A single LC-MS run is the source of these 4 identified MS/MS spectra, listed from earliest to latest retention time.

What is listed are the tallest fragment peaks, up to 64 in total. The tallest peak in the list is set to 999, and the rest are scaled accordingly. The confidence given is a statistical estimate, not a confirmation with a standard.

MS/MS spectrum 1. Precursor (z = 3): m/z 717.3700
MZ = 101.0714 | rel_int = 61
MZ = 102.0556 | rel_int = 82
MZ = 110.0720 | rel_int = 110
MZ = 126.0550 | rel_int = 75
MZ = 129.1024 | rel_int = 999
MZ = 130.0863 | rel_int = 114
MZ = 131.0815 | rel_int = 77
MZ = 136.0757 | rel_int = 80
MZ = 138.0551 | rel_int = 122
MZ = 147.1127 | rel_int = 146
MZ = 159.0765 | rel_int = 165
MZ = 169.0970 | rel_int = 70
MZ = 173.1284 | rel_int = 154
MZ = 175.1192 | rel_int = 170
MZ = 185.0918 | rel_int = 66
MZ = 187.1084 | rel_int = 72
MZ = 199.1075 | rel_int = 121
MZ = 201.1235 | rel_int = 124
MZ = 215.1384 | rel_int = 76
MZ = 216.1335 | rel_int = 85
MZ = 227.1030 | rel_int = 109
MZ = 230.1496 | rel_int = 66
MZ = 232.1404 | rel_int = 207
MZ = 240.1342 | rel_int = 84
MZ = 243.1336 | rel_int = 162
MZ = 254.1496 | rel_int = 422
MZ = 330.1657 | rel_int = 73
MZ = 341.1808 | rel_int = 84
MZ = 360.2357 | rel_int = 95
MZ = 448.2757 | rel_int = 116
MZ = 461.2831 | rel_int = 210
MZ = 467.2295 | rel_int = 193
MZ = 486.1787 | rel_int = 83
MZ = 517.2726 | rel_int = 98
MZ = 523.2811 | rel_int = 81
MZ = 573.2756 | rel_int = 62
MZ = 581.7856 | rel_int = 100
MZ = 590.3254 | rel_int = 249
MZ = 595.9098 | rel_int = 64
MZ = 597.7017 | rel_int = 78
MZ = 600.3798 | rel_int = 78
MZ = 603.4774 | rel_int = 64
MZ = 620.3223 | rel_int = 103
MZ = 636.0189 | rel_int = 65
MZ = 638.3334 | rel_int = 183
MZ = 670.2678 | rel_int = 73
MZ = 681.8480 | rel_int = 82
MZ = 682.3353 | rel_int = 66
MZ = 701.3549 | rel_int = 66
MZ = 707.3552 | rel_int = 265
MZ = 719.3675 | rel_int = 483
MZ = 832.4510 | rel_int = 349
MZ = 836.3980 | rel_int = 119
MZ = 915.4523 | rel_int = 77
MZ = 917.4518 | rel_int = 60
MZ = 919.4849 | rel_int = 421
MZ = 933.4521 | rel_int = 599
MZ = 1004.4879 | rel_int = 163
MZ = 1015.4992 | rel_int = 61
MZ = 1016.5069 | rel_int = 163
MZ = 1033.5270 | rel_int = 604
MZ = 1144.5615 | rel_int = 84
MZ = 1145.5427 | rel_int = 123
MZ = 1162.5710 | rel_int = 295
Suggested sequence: [Acetyl]-SQLSMKASLENSLEETKGR, 0.85
Calculated mass: 2149.0685 Da | Precursor mass error: +9.1 ppm | Intensity explained: 53% | Bond coverage: 12 of 18
Ions assigned:
* 101.0714 = imm(Q)
* 102.0556 = a1+
* 131.0815 = internal AS-CO
* 159.0765 = internal AS
* 173.1284 = internal LS-CO
* 175.1192 = y1+
* 201.1235 = internal LS
* 215.1384 = internal LE-CO
* 230.1496 = internal TK
* 232.1404 = y2+
* 243.1336 = internal LE
* 330.1657 = internal SLE
* 360.2357 = y3+
* 461.2831 = y4+
* 517.2726 = y9++
* 573.2756 = y10-NH3++
* 581.7856 = y10++
* 590.3254 = y5+
* 638.3334 = y11++
* 681.8480 = y12++
* 701.3549 = y6-H2O+
* 707.3552 = b13-H2O++
* 719.3675 = y6+
* 832.4510 = y7+
* 836.3980 = b15-H2O++
* 919.4849 = y8+
* 1016.5069 = y9-NH3+
* 1033.5270 = y9+
* 1144.5615 = y10-H2O+
* 1145.5427 = y10-NH3+
* 1162.5710 = y10+

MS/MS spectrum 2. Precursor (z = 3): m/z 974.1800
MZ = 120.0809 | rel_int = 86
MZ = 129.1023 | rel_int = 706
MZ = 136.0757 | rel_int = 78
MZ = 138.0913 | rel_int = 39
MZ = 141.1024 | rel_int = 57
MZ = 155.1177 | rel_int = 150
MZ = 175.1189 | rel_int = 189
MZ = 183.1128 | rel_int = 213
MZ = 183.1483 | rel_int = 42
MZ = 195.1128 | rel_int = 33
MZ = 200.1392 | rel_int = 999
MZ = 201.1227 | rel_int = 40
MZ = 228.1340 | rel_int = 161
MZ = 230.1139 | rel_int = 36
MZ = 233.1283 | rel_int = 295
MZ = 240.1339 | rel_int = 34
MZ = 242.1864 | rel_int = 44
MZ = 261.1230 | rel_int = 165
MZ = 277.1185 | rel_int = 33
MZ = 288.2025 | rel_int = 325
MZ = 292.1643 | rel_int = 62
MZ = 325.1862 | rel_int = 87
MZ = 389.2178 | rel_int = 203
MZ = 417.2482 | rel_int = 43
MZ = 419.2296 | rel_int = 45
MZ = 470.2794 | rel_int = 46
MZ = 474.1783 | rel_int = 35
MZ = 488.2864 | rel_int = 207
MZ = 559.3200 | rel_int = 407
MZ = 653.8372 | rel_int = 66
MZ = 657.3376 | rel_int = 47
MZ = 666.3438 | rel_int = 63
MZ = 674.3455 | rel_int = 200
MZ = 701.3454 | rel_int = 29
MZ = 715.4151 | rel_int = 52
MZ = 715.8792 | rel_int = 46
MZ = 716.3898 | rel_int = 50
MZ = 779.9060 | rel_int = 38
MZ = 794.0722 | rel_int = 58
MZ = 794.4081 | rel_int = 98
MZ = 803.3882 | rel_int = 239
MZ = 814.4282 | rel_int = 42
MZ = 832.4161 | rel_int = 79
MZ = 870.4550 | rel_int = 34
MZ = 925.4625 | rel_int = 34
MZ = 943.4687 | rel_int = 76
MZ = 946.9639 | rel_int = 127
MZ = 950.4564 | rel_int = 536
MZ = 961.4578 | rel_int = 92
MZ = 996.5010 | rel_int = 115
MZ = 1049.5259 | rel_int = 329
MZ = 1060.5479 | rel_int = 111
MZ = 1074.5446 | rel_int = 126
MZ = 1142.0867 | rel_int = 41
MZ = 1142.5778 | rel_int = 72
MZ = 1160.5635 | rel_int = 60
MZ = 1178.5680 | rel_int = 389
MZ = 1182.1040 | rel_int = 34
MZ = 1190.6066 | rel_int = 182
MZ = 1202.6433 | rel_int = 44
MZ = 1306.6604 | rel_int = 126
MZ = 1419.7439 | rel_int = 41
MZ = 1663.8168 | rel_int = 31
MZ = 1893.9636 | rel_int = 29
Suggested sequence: LAKN[Deamidated]LPYKVTQDELKEVFEDAAEIR, 0.95
Calculated mass: 2919.5230 Da | Precursor mass error: -1.6 ppm | Intensity explained: 71% | Bond coverage: 18 of 24
Ions assigned:
* 120.0809 = imm(F)
* 136.0757 = imm(Y)
* 175.1189 = y1+
* 183.1128 = internal VT-H2O
* 200.1392 = internal AK
* 201.1227 = internal VT
* 230.1139 = internal TQ
* 233.1283 = internal PY-CO
* 242.1864 = internal LK
* 261.1230 = internal PY
* 277.1185 = internal FE
* 288.2025 = y2+
* 292.1643 = internal YK
* 389.2178 = internal PYK
* 417.2482 = y3+
* 488.2864 = y4+
* 559.3200 = y5+
* 653.8372 = y11++
* 674.3455 = y6+
* 803.3882 = y7+
* 832.4161 = y14++
* 946.9639 = y16++
* 950.4564 = y8+
* 996.5010 = y17++
* 1049.5259 = y9+
* 1060.5479 = y18++
* 1142.0867 = y19++
* 1160.5635 = y10-H2O+
* 1178.5680 = y10+
* 1182.1040 = y20-NH3++
* 1190.6066 = y20++
* 1306.6604 = y11+
* 1419.7439 = y12+
* 1663.8168 = y14+

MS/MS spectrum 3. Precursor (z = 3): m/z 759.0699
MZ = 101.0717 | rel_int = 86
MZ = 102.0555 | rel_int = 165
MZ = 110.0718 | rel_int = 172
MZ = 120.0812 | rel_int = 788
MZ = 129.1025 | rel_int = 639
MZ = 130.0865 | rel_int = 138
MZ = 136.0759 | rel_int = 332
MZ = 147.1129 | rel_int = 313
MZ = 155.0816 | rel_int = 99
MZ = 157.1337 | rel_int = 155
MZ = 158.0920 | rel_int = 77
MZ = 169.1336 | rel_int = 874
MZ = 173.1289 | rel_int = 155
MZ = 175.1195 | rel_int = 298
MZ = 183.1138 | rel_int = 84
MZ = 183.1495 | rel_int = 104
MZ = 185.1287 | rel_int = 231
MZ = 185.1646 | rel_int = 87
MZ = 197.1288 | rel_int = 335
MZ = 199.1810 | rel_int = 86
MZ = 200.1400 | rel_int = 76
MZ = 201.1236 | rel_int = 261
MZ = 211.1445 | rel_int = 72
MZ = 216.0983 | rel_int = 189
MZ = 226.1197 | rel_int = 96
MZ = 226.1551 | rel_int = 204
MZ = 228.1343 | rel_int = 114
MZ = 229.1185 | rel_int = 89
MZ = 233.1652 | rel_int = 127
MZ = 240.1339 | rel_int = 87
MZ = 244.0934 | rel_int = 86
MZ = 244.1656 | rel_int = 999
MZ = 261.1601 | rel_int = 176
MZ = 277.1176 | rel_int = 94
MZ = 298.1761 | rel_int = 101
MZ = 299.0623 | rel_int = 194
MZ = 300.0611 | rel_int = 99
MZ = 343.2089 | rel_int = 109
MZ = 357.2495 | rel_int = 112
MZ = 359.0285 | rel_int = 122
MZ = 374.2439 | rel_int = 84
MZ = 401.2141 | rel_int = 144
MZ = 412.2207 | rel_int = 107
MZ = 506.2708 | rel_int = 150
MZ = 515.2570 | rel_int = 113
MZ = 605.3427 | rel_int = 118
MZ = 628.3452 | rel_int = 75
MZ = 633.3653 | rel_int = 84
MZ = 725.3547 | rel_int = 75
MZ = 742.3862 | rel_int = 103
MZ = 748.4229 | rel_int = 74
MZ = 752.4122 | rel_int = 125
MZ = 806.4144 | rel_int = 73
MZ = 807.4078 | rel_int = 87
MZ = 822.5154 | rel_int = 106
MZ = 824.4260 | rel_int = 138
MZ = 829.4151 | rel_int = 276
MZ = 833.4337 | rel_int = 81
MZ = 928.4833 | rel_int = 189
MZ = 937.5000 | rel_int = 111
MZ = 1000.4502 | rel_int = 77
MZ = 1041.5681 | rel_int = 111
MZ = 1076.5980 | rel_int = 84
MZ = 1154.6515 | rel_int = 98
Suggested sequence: PVTNLNNAFEVAEKYLDIPK, 0.90
Calculated mass: 2274.1896 Da | Precursor mass error: -0.8 ppm | Intensity explained: 59% | Bond coverage: 9 of 19
Ions assigned:
* 102.0555 = imm(E)
* 120.0812 = imm(F)
* 129.1025 = y1-H2O+
* 130.0865 = y1-NH3+
* 136.0759 = imm(Y)
* 147.1129 = y1+
* 169.1336 = a2+
* 173.1289 = internal VT-CO
* 183.1138 = internal VT-H2O
* 183.1495 = internal IP-CO
* 197.1288 = b2+
* 200.1400 = internal NL-CO
* 201.1236 = internal VT
* 211.1445 = internal IP
* 216.0983 = internal TN
* 226.1551 = y2-H2O+
* 228.1343 = internal NL
* 229.1185 = internal EV
* 244.1656 = y2+
* 277.1176 = internal FE
* 298.1761 = b3+
* 357.2495 = y3+
* 412.2207 = b4+
* 748.4229 = y6+
* 806.4144 = b8-H2O+
* 824.4260 = b8+
* 1076.5980 = y9+

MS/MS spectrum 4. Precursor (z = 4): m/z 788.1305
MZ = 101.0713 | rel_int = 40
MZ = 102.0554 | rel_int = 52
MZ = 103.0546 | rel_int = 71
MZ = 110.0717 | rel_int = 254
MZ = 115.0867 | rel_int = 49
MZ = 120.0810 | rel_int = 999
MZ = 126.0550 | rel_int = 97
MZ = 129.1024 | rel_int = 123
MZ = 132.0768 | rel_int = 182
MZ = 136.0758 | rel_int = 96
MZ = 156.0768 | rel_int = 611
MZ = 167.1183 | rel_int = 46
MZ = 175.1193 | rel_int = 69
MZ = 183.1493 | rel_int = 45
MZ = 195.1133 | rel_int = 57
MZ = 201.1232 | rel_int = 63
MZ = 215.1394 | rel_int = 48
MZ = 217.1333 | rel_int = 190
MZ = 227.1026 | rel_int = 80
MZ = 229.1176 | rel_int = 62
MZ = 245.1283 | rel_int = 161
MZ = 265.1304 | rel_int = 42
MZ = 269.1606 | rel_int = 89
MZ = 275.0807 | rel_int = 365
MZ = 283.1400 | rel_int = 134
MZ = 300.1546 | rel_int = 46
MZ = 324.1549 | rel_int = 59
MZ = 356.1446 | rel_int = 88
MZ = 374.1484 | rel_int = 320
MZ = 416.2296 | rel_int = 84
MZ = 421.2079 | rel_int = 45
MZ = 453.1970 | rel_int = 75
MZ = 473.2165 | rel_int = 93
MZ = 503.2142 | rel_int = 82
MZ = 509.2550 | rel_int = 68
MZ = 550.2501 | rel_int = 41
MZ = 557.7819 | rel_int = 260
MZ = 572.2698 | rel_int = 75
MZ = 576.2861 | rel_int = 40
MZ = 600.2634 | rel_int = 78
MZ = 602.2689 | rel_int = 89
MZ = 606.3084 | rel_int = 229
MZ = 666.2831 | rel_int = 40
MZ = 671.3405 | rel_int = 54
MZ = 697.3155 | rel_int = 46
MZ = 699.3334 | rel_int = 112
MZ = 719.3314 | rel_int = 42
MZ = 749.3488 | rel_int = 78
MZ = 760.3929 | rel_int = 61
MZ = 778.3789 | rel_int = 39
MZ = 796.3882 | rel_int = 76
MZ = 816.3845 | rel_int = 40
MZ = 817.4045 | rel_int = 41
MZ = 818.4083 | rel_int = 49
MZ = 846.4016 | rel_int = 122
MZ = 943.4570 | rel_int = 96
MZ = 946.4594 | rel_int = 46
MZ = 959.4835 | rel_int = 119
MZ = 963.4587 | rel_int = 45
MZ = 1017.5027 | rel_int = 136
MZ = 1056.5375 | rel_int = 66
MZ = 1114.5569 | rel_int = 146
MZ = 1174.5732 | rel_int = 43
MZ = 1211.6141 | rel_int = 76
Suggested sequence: NC[Carbamidomethyl]VVELNFGQKEEPFFPPPEEFVFIH, 0.90
Calculated mass: 3148.5004 Da | Precursor mass error: -2.4 ppm | Intensity explained: 70% | Bond coverage: 9 of 25
Ions assigned:
* 101.0713 = imm(Q)
* 102.0554 = imm(E)
* 110.0717 = imm(H)
* 120.0810 = imm(F)
* 156.0768 = y1+
* 167.1183 = internal PP-CO
* 195.1133 = internal PP
* 201.1232 = internal VE-CO
* 217.1333 = internal PF-CO
* 227.1026 = internal EP
* 229.1176 = internal VE
* 245.1283 = internal PF
* 269.1606 = y2+
* 275.0807 = b2+
* 324.1549 = internal PPE
* 356.1446 = internal EEP
* 374.1484 = b3+
* 416.2296 = y3+
* 421.2079 = internal PPPE
* 453.1970 = internal PPEE
* 473.2165 = b4+
* 503.2142 = internal EEPF
* 509.2550 = y8++
* 550.2501 = internal PPPEE
* 557.7819 = y9++
* 600.2634 = internal PPEEF
* 606.3084 = y10++
* 697.3155 = internal PPPEEF
* 699.3334 = internal PPEEFV
* 749.3488 = internal PEEFVF
* 1017.5027 = y8+
* 1114.5569 = y9+
* 1211.6141 = y10+

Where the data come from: The material is from Homo sapiens. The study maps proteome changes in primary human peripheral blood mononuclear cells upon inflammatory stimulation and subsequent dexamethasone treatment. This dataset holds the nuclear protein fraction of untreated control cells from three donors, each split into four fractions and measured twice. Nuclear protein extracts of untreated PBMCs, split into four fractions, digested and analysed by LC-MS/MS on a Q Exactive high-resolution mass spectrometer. Recorded for this sample: material: peripheral blood mononuclear cells; treatment: untreated control; extract: nuclear proteins; method: Q Exactive LC-MS/MS. Fragmented by HCD.